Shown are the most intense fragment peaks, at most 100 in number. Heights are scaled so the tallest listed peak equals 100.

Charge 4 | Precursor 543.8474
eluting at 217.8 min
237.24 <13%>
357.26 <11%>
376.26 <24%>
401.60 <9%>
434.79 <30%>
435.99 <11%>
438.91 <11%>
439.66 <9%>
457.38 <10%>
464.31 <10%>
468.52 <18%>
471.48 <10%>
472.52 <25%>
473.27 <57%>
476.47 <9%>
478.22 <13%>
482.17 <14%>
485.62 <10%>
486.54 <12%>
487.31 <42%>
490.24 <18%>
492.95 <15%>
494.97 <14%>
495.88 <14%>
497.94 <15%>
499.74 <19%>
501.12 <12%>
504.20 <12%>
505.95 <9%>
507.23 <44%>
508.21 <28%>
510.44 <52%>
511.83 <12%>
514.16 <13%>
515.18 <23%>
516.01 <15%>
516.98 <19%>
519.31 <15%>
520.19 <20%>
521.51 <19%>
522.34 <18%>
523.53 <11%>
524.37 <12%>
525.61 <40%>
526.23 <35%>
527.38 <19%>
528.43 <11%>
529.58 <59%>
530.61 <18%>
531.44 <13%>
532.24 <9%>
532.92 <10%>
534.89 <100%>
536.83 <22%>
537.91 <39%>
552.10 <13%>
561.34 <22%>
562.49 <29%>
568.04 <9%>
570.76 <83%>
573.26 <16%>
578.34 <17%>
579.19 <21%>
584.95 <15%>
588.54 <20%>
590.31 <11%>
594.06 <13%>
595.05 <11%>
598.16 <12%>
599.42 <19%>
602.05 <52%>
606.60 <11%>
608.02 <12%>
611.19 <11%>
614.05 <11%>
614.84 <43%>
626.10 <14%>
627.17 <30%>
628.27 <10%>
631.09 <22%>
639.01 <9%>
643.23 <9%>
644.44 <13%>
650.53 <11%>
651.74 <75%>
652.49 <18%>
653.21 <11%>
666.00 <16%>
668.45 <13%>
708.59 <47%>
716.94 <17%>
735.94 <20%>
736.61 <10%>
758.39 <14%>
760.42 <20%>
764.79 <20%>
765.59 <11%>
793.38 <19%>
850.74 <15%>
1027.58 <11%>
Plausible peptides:
  [+229.1629]-LNLFK[+229.1629]LDLLGNPK[+229.1629]: secure
Theoretical neutral mass: 2171.3650 Da | Mass error: -2.1 ppm | Cleavages seen: 7 of 12 | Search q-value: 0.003 | Precursor neutral mass: 2171.360 Da
Matched peaks:
376.26  y1 +K[+229.1629]
473.27  y2 +P
644.44  y4 +GN
457.38  b2 +[+229.1629]-LN
537.91  b5(2+) +LFK[+229.1629]
651.74  b7(2+) +LD
708.59  b8(2+) +L
850.74  b11(2+) +LGN

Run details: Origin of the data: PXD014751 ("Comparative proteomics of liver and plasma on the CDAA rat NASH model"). The analysed material came from Rattus norvegicus. Proteolytic enzyme: trypsin. Recorded with CID fragmentation (instrument: Orbitrap Fusion Lumos). The fragment scans are low resolution (about ±0.5 m/z).